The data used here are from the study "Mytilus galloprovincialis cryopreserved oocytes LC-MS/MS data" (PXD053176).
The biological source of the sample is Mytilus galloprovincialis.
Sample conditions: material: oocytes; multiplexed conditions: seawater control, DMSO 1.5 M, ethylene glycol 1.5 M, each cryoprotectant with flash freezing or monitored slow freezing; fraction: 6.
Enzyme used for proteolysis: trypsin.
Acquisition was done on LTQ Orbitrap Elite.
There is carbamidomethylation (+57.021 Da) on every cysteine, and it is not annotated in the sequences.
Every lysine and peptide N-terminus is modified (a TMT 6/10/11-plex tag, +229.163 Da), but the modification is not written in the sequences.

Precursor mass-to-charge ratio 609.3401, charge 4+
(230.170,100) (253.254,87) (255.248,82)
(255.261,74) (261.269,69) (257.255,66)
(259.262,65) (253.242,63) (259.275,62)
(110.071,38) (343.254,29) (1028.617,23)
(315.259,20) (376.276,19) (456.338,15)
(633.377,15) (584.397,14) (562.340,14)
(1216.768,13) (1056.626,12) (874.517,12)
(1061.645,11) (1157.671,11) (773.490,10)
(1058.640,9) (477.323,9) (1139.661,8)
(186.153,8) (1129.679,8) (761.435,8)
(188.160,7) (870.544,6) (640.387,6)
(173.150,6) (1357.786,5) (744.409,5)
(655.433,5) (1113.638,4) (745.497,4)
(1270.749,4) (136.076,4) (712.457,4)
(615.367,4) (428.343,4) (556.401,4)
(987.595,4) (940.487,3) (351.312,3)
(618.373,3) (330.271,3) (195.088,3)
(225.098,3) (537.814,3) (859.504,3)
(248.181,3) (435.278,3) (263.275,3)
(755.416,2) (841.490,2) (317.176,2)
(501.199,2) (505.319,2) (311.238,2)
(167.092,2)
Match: GKEPWTLSHGGADYTK
Certainty: 0.90
Next best: none in contention
Calculated monoisotopic mass: 2433.3261 Da | Matched intensity: 23% | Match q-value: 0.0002 | Protein: Electron transfer flavoprotein-ubiquinone oxidoreductase (MGAL_10B066742, A0A8B6ECM9) | Position in protein: 468-483 | Protein's organism: Mytilus galloprovincialis | Residues the ladder does not order: G1-E3, G10-A12
Labelled peaks: 230.170 whole tag | 110.071 Imm-H | 376.276 y1 | 1056.626 b5 | 1157.671 b6 | 773.490 b3 | 477.323 y2 | 1139.661 b6-18 | 1129.679 a6 | 870.544 b4 | 640.387 y3 | 1357.786 b8 | 745.497 a3 | 1270.749 b7 | 136.076 Imm-Y | 940.487 y7 | 755.416 y4